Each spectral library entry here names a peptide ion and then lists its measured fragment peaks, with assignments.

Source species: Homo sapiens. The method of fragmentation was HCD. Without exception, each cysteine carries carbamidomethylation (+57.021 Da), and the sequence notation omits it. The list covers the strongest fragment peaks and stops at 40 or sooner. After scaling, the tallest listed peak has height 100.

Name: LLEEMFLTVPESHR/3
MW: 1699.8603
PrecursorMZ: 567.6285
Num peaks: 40
120.081 12 immonium F
133.086 12
159.113 28
175.120 10 y1
177.112 3
187.108 25
197.129 5 internal VP
199.181 42 a2
215.139 5 internal LT
227.176 17 b2
243.135 5 internal LE
259.092 9 internal EE
272.971 7
276.156 5
284.009 4
288.203 3
300.192 10
313.157 27 y5++
372.123 5 internal EEM-H2O
372.176 4 internal LEE
390.132 9 internal EEM
399.210 13 y3
454.973 5
464.957 21
478.975 2
479.973 3
496.991 2
528.254 7 y4
608.280 5 y5-NH3
625.306 100 y5
722.372 35
733.330 3
763.368 6 b6
825.422 26 y7
835.454 18
851.465 6
938.494 9
948.541 22
959.498 2 b8-H2O
1085.575 6 y9
Reliability: 99%

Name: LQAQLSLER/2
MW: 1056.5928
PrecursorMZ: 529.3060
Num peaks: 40
120.081 5
129.102 5
131.118 32
147.113 3
175.119 11 y1
183.077 2
185.165 4
197.129 4
200.103 7 internal QA
208.097 7
214.156 4 a2
215.140 6
225.124 17 b2-NH3
242.150 46 b2
284.010 2
304.162 3 y2
311.135 7
313.187 11 b3
316.235 2
330.214 2
417.248 5 y3
446.273 2
454.977 3
455.246 3
463.756 12 y8-H2O++
472.264 6
472.764 7 y8++
504.278 22 y4
511.786 6
520.787 2 prec-NH3++
545.341 3
617.362 21 y5
728.401 3 y6-NH3
745.422 20 y6
799.432 2 y7-NH3
816.458 100 y7
846.464 7
927.486 10 y8-NH3
944.523 4 y8
945.512 2
Reliability: 99%